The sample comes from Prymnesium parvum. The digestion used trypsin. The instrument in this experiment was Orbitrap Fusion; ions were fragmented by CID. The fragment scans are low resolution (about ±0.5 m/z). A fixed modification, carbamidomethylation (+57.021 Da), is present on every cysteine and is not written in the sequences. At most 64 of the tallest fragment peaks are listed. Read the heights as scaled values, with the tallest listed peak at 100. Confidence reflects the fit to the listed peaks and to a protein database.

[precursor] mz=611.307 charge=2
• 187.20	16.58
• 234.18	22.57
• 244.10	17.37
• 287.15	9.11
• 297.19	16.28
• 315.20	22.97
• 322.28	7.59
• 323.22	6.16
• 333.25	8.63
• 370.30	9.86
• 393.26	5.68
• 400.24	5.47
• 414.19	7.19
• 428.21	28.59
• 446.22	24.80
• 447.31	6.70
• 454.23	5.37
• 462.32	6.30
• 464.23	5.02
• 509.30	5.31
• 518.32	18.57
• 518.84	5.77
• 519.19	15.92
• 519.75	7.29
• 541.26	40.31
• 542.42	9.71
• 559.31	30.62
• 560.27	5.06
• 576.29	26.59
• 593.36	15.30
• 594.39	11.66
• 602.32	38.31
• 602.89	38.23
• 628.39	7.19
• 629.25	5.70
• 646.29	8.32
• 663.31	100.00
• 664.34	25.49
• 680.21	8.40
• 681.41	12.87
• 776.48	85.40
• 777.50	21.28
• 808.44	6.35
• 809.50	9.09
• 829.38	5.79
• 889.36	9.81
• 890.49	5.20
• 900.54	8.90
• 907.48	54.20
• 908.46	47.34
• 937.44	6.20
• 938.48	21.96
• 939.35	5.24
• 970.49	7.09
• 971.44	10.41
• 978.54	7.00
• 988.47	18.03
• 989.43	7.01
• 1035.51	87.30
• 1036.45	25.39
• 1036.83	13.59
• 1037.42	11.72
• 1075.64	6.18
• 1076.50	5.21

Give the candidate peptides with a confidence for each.
SVGAMLSNEVSK
Conf.: very high

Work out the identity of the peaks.
187.20 -> b2; 234.18 -> y2; 244.10 -> b3; 287.15 -> a4; 297.19 -> b4-H2O; 315.20 -> b4; 333.25 -> y3; 428.21 -> b5-H2O; 446.22 -> b5; 447.31 -> b5 isotope; 454.23 -> y8++; 462.32 -> y4; 509.30 -> y10-H2O++; 518.32 -> y10++; 541.26 -> b6-H2O; 542.42 -> b6-H2O isotope; 559.31 -> b6; 560.27 -> b6 isotope; 576.29 -> y5; 602.32 -> precursor-H2O++; 628.39 -> b7-H2O; 646.29 -> b7; 663.31 -> y6; 664.34 -> y6 isotope; 776.48 -> y7; 777.50 -> y7 isotope; 889.36 -> b9; 907.48 -> y8; 970.49 -> b10-H2O; 971.44 -> b10-NH3; 978.54 -> y9; 988.47 -> b10; 989.43 -> b10 isotope; 1035.51 -> y10; 1036.45 -> y10 isotope; 1075.64 -> b11; 1076.50 -> b11 isotope

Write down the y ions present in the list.
y2, y3, y4, y5, y6, y7, y8, y9 and y10.

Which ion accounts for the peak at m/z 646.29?
m/z 646.29 is b7: the first 7 residues (SVGAMLS), charge 1+.